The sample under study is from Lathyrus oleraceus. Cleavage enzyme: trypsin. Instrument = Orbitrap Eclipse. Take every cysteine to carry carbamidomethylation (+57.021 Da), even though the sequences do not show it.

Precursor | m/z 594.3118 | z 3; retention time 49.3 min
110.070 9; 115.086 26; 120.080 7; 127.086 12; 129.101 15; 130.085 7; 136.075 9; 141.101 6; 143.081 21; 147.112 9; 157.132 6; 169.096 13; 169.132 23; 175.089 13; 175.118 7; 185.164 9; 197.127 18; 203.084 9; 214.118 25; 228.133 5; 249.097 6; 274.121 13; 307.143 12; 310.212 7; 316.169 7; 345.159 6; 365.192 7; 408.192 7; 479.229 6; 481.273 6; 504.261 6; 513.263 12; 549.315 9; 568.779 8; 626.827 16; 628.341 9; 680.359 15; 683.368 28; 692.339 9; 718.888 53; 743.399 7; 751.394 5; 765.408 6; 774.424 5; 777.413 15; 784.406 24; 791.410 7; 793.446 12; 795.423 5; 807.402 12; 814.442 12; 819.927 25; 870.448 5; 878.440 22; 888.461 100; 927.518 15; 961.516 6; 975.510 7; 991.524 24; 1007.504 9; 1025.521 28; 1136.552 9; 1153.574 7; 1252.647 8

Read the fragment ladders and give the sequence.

Given a precursor m/z of 594.3118 and a charge of 3+, the neutral mass equals 1779.914 Da.

The y-ion series, read from the C-terminus, with a start of 19.018 (water plus a proton):
y1 147.112: +128.094 = K
y2 307.143: +160.031 = C(+57.02)
y3 408.192: +101.049 = T
y4 479.229: +71.037 = A
y6 692.339: +213.110 = a gap, perhaps G + R, or N + V
y7 791.410: +99.071 = V
y8 888.461: +97.051 = P
y9 1025.521: +137.060 = H
y10 1153.574: +128.053 = Q
y11 1252.647: +99.073 = V
From the last y ion to the whole peptide (MH+): 528.27 = an unassigned stretch

Beginning at a proton (1.007), read the b ions from the N-terminus:
b2 143.081: +142.074 = possibly A + A
b3 214.118: +71.037 = A
b4 345.159: +131.041 = M

The complement of y 1252.647 lies 184.12 from b 345.159: a gap, perhaps A + L/I

These singly charged ions give only part of the sequence: <142.074>AM<184.12>VQHPV<213.110>ATCK.

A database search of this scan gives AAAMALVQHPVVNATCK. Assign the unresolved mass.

142.074 = AA (calculated 142.074)
184.12 = AL (calculated 184.121)
213.110 = VN (calculated 213.111)
Calculated mass 1779.912 Da; observed 1779.914 Da.

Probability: 99%
Interpreted peaks: 110.070: immonium H, 115.086: a2, 129.101: y1-H2O, 130.085: y1-NH3, 143.081: b2, 147.112: y1, 169.132: int. PV-CO, 175.089: int. AM-CO, 197.127: int. PV, 203.084: int. AM, 214.118: b3, 228.133: int. VQ, 274.121: int. AAM, 307.143: y2, 316.169: int. MAL, 345.159: b4, 365.192: int. VQH, 408.192: y3, 479.229: y4, 481.273: int. PVVNA, 504.261: y9-H2O²⁺, 513.263: y9²⁺, 568.779: y10-NH3²⁺, 626.827: y11²⁺, 683.368: y12²⁺, 692.339: y6, 718.888: y13²⁺, 784.406: y14²⁺, 791.410: y7, 819.927: y15²⁺, 870.448: y8-H2O, 888.461: y8, 1007.504: y9-H2O, 1025.521: y9, 1136.552: y10-NH3, 1153.574: y10, 1252.647: y11